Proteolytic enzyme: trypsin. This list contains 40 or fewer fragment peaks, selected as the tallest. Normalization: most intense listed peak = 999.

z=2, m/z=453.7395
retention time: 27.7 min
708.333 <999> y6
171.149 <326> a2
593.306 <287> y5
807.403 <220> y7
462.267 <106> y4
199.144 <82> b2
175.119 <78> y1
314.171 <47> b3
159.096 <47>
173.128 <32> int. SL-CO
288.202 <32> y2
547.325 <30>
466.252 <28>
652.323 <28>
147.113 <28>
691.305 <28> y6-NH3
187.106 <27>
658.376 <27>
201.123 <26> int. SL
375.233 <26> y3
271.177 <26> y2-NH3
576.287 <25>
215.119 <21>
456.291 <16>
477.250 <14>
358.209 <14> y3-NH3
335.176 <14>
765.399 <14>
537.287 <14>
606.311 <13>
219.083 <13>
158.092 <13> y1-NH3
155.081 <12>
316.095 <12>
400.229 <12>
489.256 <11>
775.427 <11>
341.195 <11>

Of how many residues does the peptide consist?
8 residues in total.

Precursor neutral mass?
905.464 Da, where the mass equals 2 times (m/z − 1.00728).

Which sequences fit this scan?
VVDMSSLR [0.99]

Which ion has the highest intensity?
m/z 708.333 is identified as y6, representing the last 6 residues (DMSSLR), charge 1+.

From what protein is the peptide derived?
Diacylglycerol O-acyltransferase 3 (DGAT3, Q9C5W0), residues 183 to 190 (not unique: other genes encoding it, 4).